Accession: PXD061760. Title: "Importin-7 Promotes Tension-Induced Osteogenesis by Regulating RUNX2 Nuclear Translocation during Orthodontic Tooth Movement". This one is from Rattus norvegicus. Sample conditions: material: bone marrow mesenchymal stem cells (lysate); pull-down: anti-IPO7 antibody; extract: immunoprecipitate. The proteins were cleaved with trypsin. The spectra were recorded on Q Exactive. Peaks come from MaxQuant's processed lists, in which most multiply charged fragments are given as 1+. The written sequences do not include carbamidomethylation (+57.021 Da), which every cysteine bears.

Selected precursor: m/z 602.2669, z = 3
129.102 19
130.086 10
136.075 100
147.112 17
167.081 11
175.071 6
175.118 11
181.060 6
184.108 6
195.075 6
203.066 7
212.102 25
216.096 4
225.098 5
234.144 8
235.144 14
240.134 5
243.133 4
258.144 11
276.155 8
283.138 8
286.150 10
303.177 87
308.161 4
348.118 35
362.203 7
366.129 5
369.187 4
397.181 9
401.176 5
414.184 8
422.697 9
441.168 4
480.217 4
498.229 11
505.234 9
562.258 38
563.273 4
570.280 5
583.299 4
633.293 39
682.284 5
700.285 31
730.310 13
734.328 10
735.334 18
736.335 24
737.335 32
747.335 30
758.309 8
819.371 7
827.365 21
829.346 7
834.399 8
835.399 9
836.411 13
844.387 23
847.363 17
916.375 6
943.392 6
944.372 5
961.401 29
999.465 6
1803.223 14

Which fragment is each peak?
175.071	internal SD-CO
175.118	y1
184.108	internal NP-CO
203.066	internal SD
212.102	internal NP
216.096	internal AGS
225.098	internal SH
283.138	internal PNA
286.150	y2-NH3
303.177	y2
369.187	a4
397.181	b4
401.176	y3-NH3
414.184	y8-NH3(2+)
422.697	y8(2+)
441.168	internal HTSD
480.217	b5-H2O
498.229	b5
505.234	y4
562.258	y5
633.293	y6
700.285	b7
730.310	y7-NH3
747.335	y7
827.365	y8-NH3
829.346	b8-H2O
844.387	y8
847.363	b8
943.392	b9-H2O
944.372	b9-NH3
961.401	b9

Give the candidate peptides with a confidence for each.
1. ATSHTSDFNPNAGSDQR (0.99)

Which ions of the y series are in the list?
y1, y2, y4, y5, y6, y7 and y8.

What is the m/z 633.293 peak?
Peak at m/z 633.293, assigned y6: the last 6 residues (AGSDQR), charge 1+.

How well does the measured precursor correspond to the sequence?
The mass error is +0.9 ppm, as the calculated m/z is 602.2663.

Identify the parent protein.
Ataxin 2 (Atxn2, A0A8I5ZRB2), residues 629 to 645.